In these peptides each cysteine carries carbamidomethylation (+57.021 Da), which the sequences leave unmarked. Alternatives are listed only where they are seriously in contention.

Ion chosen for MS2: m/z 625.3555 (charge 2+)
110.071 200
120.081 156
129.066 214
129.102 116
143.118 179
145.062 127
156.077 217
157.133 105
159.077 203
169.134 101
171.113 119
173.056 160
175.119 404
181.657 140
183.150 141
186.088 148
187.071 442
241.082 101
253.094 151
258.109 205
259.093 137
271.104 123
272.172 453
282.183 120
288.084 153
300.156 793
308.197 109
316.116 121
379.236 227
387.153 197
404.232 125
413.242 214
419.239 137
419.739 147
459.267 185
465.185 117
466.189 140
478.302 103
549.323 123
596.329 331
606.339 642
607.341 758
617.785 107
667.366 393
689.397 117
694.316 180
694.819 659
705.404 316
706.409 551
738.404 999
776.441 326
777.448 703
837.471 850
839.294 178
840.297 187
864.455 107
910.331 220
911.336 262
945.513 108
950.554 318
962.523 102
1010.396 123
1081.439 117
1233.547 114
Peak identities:
110.071	immonium H
159.077	a2+
175.119	y1+
186.088	int(AGG)
187.071	b2+
300.156	b3+
413.242	b4+
419.239	y9++
419.739	y9++ isotope
459.267	y5+
596.329	y6+
667.366	y7+
738.404	y8+
837.471	y9+
950.554	y10+
Hits:
1. DALLVAAHAGGVR | 0.99
Mods: none | Formula: C54H92N18O16 | Theoretical neutral mass: 1248.6939 Da | Precursor error: +2.1 ppm | Matched intensity: 36% | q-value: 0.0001 | Protein: DNA polymerase III subunit delta' (Rv3644c, O06363) | Location: 331-343 | Observed mass: 1248.696 Da
Likely also present: AGEEVPPLAVAGSDDGHDH/3 at m/z 624.95, with b2+ 129.066, y1+ 156.077, b3+ 258.109, y2+ 271.104, b4+ 387.153, y4+ 465.185, y8+ 839.294, b9+ 864.455, y9+ 910.331

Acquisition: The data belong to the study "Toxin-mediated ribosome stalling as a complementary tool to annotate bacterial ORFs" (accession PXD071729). The sample analysed here came from Mycobacterium tuberculosis H37Rv. Enzyme: trypsin. Instrument used: Orbitrap Eclipse.